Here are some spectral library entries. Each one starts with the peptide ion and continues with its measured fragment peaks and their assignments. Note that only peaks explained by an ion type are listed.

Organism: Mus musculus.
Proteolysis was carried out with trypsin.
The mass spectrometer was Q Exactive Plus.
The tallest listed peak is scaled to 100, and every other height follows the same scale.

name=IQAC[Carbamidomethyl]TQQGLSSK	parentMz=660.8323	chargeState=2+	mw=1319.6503
# m/z (Th)	Int.	label
101.072	4	immonium Q
129.102	46	y1-H2O
133.043	7	immonium C(cam)
147.113	27	y1
214.155	4	a2
225.124	31	b2-NH3
232.075	5	internal-AC[Carbamidomethyl]
234.145	7	y2
242.150	65	b2
258.145	7	internal-GLS
313.189	19	b3
321.178	15	y3
491.282	31	y5
619.347	15	y6
730.383	6	y7-NH3
848.453	28	y8
1008.465	27	y9
1079.511	100	y10
ID confidence: very high, 99%

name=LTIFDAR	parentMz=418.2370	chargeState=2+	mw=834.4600
# m/z (Th)	Int.	label
74.061	5	immonium T
86.097	100	immonium L/I
120.081	13	immonium F
158.092	2	y1-NH3
175.119	13	y1
187.144	27	a2
197.128	8	b2-H2O
215.139	14	b2
229.129	2	y2-NH3
246.156	47	y2
310.214	2	b3-H2O
344.158	1	y3-NH3
361.181	6	y3
376.186	1	internal-IFD
508.250	18	y4
621.334	23	y5
722.381	11	y6
ID confidence: very high, 99%